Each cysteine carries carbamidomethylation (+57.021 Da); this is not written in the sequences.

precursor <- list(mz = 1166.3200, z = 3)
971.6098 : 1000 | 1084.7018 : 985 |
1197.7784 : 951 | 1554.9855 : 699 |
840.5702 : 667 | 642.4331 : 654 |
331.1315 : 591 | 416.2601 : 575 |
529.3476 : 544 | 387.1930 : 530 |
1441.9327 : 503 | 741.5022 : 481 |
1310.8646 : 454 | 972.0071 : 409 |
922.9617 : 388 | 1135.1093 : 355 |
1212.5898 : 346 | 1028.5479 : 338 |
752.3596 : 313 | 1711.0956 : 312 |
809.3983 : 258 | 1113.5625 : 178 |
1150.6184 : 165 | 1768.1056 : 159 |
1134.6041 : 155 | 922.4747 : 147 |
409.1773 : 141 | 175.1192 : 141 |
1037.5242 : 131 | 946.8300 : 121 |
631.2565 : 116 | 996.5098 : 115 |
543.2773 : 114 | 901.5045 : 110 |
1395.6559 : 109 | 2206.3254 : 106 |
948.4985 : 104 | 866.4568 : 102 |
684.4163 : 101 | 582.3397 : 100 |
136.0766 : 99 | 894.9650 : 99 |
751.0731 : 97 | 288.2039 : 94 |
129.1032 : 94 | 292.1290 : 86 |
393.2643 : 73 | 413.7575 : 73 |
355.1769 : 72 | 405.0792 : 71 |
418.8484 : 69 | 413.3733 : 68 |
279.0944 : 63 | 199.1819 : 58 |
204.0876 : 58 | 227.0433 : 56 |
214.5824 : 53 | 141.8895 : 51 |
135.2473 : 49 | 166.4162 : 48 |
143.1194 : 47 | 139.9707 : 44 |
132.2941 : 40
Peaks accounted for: 175.1192: y1 +R, 288.2039: y2 +L, 416.2601: y3 +Q, 529.3476: y4 +L, 642.4331: y5 +I, 741.5022: y6 +V, 840.5702: y7 +V, 971.6098: y8 +M, 1084.7018: y9 +I, 1197.7784: y10 +L, 1310.8646: y11 +I, 1554.9855: y13 +IM, 1711.0956: y15 +GV, 1768.1056: y16 +G, 631.2565: b6, 1212.5898: b11, 752.3596: b14^2 +YAG, 922.4747: b18^2, 972.0071: b19^2 +V, 1028.5479: b20^2 +I, 1150.6184: b22^2 +MI, 292.1290: int(YAG), 355.1769: int(PWA), 543.2773: int(PSETK), 136.0766: immonium Y
Top hit: TDPSETKPWAVYAGLLGGVIMILIMVVILQLR
Assignment confidence: high, 90%
Other possibilities: none in contention
Molecular formula: C163H270N38O42S2
Theoretical neutral mass: 3495.9601 Da
Precursor mass error: -6.3 ppm
Explained intensity: 65%
Bond coverage: 19 of 31
Taxon: Homo sapiens
Neutral mass: 3495.938 Da

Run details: The sample was obtained from Homo sapiens. Proteins were digested with trypsin. Fragmentation type: HCD.